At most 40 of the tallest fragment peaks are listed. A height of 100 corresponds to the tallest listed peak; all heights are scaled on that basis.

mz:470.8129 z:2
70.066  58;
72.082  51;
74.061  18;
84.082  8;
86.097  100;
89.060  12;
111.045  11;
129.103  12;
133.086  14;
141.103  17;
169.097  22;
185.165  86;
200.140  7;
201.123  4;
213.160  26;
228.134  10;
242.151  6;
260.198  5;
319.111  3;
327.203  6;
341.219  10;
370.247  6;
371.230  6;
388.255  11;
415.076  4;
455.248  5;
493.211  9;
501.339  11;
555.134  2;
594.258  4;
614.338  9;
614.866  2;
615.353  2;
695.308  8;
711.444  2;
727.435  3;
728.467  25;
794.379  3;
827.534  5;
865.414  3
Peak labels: [(260.198, "y2 +IK"), (388.255, "y3 +Q"), (501.339, "y4 +I"), (728.467, "y6 +NL"), (827.534, "y7 +V"), (213.160, "b2 +LV"), (327.203, "b3 +N"), (129.103, "y1-H2O"), (370.247, "y3-H2O"), (371.230, "y3-NH3"), (711.444, "y6-NH3"), (185.165, "a2"), (200.140, "internal NL-CO"), (228.134, "internal NL"), (242.151, "internal IQ"), (341.219, "internal NLI"), (72.082, "imm(V)"), (84.082, "imm(K-NH3)"), (86.097, "imm(L/I)")]
Proposed sequence: LVNLIQIK
Certainty: near certain, 99%
Modified residues: none; Molecular formula: C44H81N11O11; Calculated mass: 939.6117 Da; Mass error: -0.5 ppm; Share of listed intensity explained: 65%; Cleavages seen: 6 of 7; From protein: Nucleolar protein 56 (PF3D7_1118500, Q8III3); Position in protein: 214-221; Protein's organism: Plasmodium falciparum; Measured neutral mass: 939.611 Da; Order not fixed by the main ion series: I7-K8

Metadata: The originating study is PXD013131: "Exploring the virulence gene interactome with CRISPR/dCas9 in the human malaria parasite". The sample derives from Plasmodium falciparum 3D7. The sample: strain: 3D7. Peptides were generated by digestion with trypsin. Instrument = Q Exactive HF-X; fragmentation = HCD.